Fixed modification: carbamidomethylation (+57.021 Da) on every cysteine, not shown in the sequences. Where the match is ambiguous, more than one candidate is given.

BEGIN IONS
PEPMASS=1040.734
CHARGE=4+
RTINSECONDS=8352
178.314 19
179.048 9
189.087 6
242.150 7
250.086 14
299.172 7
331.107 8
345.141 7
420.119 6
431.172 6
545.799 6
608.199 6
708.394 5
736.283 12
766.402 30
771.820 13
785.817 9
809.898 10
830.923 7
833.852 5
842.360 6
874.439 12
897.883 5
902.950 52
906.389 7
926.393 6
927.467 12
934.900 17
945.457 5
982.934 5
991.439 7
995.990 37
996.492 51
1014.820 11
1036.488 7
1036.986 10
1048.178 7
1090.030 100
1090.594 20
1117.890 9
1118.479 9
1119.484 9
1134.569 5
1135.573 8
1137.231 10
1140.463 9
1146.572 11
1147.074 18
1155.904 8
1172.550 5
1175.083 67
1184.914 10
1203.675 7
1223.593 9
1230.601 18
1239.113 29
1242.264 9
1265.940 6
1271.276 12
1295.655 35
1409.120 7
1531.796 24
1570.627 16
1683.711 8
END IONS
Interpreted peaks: no assignments
Leading candidate: not identified

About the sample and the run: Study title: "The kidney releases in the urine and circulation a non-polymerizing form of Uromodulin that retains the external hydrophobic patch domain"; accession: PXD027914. Organism of origin: Homo sapiens. Recorded for this sample: method: Orbitrap Fusion Lumos, trypsin digest, EThcD. Protease for the digest: trypsin. The fragments were produced by HCD.